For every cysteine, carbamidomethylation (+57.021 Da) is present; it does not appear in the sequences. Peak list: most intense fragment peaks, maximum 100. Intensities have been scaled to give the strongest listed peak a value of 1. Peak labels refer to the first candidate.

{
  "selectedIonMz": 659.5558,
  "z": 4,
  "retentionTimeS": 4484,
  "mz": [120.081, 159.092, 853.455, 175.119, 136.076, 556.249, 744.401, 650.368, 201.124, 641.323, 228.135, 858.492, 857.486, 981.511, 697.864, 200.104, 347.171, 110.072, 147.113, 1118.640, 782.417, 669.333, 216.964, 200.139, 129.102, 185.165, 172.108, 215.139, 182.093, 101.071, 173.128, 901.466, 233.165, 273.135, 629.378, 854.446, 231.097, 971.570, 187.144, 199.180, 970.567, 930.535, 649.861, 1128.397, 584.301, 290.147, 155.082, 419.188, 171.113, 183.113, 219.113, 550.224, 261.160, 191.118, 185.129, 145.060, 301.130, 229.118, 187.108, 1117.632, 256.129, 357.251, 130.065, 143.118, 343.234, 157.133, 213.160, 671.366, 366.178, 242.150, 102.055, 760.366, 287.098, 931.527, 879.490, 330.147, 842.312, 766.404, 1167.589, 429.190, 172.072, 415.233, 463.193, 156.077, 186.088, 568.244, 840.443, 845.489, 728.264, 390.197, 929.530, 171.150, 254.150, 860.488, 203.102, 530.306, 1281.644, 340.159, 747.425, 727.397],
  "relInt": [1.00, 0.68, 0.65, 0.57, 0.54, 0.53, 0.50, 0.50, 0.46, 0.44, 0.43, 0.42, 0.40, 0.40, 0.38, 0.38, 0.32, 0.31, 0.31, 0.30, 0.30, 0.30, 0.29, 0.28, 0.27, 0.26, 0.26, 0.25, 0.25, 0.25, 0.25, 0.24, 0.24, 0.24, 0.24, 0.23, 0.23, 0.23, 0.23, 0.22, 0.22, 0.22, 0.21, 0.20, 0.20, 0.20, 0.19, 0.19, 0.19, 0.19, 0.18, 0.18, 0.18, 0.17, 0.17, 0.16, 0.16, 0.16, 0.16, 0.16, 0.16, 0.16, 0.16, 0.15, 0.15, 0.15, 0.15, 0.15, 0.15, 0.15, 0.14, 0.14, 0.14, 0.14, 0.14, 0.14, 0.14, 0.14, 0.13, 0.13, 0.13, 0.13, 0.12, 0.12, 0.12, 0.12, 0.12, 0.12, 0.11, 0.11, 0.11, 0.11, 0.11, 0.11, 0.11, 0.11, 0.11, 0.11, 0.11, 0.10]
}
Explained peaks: 175.119 [y1 +R]; 290.147 [y2 +D]; 419.188 [y3 +E]; 556.249 [y4 +H]; 186.088 [y4+++]; 669.333 [y5 +I]; 782.417 [y6 +L]; 853.455 [y7 +A]; 981.511 [y8 +Q]; 1167.589 [y9 +W]; 584.301 [y9++]; 1281.644 [y10 +N]; 641.323 [y10++]; 697.864 [y11++ +I]; 229.118 [b2 +EV]; 366.178 [b3 +H]; 568.244 [b5 +DS]; 728.264 [b6 +C]; 842.312 [b7 +N]; 1128.397 [b10 +N[Deamidated]GN]; 463.193 [b4-H2O]; 550.224 [b5-H2O]; 102.055 [a1]; 201.124 [a2]; 287.098 [int. NN[Deamidated]G]; 429.190 [int. NWQ]; 101.071 [imm Q]; 110.072 [imm H]; 159.092 [imm W]
Proposed peptide: EVHDSCNN[Deamidated]GNIINWQALIHEDR
Certainty: about even, 50%
Runners-up: EVHDSCNNGN[Deamidated]IINWQALIHEDR, about even, 45%
The doubt is over which residue is modified.
Observed mass: 2634.194 Da

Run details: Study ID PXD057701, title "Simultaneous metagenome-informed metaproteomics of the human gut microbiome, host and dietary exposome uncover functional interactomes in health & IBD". Species in the dataset: Homo sapiens and Mus musculus. Digestion protease: trypsin. Dissociation method: HCD.